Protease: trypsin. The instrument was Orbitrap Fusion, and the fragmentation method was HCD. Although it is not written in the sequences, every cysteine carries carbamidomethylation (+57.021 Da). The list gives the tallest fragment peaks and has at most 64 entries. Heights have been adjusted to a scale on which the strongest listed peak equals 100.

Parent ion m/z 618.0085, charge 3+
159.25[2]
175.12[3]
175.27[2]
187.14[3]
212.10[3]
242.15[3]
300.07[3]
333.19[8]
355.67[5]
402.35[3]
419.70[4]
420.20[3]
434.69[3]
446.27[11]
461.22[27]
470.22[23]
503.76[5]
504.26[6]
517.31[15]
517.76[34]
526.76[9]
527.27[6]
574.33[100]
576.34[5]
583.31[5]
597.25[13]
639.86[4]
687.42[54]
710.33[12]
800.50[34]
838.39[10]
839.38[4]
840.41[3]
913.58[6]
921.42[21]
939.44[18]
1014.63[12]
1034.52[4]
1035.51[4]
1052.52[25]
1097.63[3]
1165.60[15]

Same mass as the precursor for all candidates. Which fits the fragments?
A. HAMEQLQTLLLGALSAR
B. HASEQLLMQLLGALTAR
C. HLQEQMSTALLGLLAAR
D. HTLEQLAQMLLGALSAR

A, sequence HAMEQLQTLLLGALSAR. Matched b and y ions: 20 for A, 1 for B, 1 for C and 12 for D.

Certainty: 99%
Assignments: y1 175.12; internal QL 242.15; y3 333.19; b6^2+ 355.67; y4 446.27; b8-H2O^2+ 461.22; b8^2+ 470.22; y5 517.31; b9-H2O^2+ 517.76; b9^2+ 526.76; y6 574.33; b10^2+ 583.31; b5 597.25; b11^2+ 639.86; y7 687.42; b6 710.33; y8 800.50; b7 838.39; y9 913.58; b8-H2O 921.42; b8 939.44; y10 1014.63; b9-H2O 1034.52; b9 1052.52; b10 1165.60